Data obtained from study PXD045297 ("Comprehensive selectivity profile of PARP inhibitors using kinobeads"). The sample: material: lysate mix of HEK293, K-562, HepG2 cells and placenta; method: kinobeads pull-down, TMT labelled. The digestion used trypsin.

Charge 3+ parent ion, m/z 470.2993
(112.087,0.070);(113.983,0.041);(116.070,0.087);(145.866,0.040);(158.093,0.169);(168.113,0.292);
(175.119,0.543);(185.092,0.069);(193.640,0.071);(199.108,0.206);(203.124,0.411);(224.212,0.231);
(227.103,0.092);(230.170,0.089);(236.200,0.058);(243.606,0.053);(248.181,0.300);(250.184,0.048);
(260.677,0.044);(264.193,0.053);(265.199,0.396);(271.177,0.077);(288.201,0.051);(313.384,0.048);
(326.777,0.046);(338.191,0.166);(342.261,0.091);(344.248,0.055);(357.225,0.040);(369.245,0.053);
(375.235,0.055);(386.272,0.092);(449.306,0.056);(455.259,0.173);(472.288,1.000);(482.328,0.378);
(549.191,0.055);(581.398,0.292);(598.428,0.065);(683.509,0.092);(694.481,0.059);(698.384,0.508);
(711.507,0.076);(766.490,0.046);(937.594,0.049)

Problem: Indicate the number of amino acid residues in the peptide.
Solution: Length: 10 residues.

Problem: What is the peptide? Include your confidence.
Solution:
1. [TMT6plex]-RIVLPEPSIR, 99%

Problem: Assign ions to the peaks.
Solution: 175.119: y(1), 288.201: y(2), 375.235: y(3), 472.288: y(4), 698.384: y(6), 386.272: b(1), 193.640: b(1) 2+, 250.184: b(2) 2+, 598.428: b(3), 711.507: b(4), 937.594: b(6), 158.093: y(1)-NH3, 271.177: y(2)-NH3, 357.225: y(3)-H2O, 455.259: y(4)-NH3, 482.328: b(2)-NH3, 581.398: b(3)-NH3, 694.481: b(4)-NH3, 683.509: a(4), 185.092: PS internal, 199.108: PE-CO internal, 227.103: PE internal, 112.087: Imm-R-NH3, 230.170: intact tag

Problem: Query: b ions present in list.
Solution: b1, b2, b3, b4 and b6.

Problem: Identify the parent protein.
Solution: G protein-coupled receptor kinase 3 (GRK3, P35626), residues 31 to 40.

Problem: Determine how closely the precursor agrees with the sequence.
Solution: Error -0.3 ppm vs. calculated m/z 470.2994.